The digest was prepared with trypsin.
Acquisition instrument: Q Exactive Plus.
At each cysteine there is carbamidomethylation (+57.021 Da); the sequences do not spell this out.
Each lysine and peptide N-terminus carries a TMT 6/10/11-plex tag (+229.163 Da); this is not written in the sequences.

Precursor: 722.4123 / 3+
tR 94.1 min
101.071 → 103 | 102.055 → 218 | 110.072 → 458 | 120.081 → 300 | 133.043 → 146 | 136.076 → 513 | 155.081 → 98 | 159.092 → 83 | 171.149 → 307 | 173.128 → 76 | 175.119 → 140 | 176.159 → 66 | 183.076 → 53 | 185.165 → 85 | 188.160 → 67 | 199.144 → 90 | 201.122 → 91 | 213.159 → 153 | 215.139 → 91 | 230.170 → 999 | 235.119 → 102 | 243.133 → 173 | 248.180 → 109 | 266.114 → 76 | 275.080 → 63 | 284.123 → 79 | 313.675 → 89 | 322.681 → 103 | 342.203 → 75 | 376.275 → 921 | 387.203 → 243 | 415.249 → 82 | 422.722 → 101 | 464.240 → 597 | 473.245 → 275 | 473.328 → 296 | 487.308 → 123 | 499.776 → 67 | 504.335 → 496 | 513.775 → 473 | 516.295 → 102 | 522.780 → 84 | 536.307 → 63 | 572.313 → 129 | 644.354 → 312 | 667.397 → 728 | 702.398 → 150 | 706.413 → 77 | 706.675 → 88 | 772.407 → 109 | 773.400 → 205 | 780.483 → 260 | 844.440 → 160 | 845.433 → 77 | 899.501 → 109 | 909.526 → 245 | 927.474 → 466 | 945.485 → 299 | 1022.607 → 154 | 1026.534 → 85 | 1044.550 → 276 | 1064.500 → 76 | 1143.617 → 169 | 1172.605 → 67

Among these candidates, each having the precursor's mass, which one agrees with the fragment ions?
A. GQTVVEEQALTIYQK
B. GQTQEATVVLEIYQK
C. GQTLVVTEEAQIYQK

Final answer: B, GQTQEATVVLEIYQK. Matches (b and y ions) = 6 for A, 14 for B and 6 for C.

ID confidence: 99%
Ion assignments: whole tag = 230.170, y1 = 376.275, y3 = 667.397, immonium Y = 136.076, y2 = 504.335, b7-18 = 927.474, b4 = 644.354, internal-VV-28 = 171.149, b7 = 945.485, b8 = 1044.550, y4 = 780.483, y5 = 909.526, immonium E = 102.055, b5 = 773.400, internal-LE = 243.133, b9 = 1143.617, b6 = 844.440, y6 = 1022.607, internal-VL = 213.159, y2-17 = 487.308, immonium Q = 101.071, b3 = 516.295, internal-TV = 201.122, internal-LE-28 = 215.139, internal-VV = 199.144, b8-18 = 1026.534, internal-VL-28 = 185.165, b2 = 415.249, internal-TV-28 = 173.128, internal-VLE = 342.203